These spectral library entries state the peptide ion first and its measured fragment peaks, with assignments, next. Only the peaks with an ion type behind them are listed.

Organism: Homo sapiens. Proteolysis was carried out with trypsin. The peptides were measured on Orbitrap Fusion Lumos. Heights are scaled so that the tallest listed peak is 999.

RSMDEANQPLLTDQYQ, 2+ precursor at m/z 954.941
183.148 90 internal PL-CO
211.144 105 internal PL
215.139 90 internal LT
217.082 68 internal TD
244.093 176 internal DQ
293.112 103 y2-NH3+
310.139 455 y2+
345.140 227 internal TDQ
420.186 89 y3-H2O+
438.194 56 y3+
466.700 114 b8++
490.208 227 b4+
508.205 113 internal TDQY
540.299 85 internal PLLTD
553.221 62 y4+
619.248 175 b5+
654.268 65 y5+
690.290 66 b6+
804.332 293 b7+
904.393 470 a8+
915.362 75 b8-NH3+
932.388 999 b8+
977.492 192 y8+
1114.533 279 a10+
1125.496 102 b10-NH3+
1142.526 562 b10+
1227.611 329 a11+
1255.608 567 b11+
1328.668 103 a12+
1356.651 184 b12+
1471.684 416 b13+
1599.736 195 b14+
Estimated confidence: 99%

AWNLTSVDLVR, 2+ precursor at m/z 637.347
159.091 94 imm. W
175.119 148 y1+
200.138 93 internal NL-CO
228.133 65 internal NL
230.127 328 a2+
258.123 486 b2+
301.128 89 internal WN
344.170 83 a3+
372.165 278 b3+
387.271 146 y3+
502.299 88 y4+
601.363 108 y5+
688.396 470 y6+
789.442 999 y7+
902.526 369 y8+
998.557 94 y9-H2O+
999.547 144 y9-NH3+
1016.568 918 y9+
Estimated confidence: 99%

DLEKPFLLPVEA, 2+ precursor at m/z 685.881
120.080 125 imm. F
169.133 610 internal PV-CO
197.128 588 internal PV
201.086 834 y2-H2O+
201.123 240 a2+
219.098 156 y2+
229.118 149 b2+
245.128 108 internal PF
318.166 72 y3+
326.171 554 internal PVE
358.163 86 b3+
358.212 301 internal PFL
371.226 80 internal LEK
415.219 552 y4+
471.296 241 internal PFLL
486.252 82 b4+
528.306 58 y5+
730.370 89 b6+
815.466 81 a7+
843.461 340 b7+
885.521 84 y8+
928.547 105 a8+
956.545 999 b8+
1152.669 130 b10+
Estimated confidence: 99%

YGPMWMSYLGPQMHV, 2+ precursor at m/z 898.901
155.081 111 internal GP
159.091 165 imm. W
201.105 275 internal PM-CO
221.091 125 b2+
226.119 124 internal PQ
229.099 231 internal PM
255.145 538 y2+
269.107 107 internal MH
286.121 94 internal GPM
318.144 562 b3+
386.186 196 y3+
415.179 250 internal PMW
472.202 157 internal GPMW
607.267 312 a5+
611.301 418 y5+
635.266 235 b5+
668.320 999 y6+
766.307 146 b6+
781.401 494 y7+
944.466 303 y8+
1031.497 874 y9+
1162.537 964 y10+
1348.619 587 y11+
1479.641 107 y12+
Estimated confidence: 99%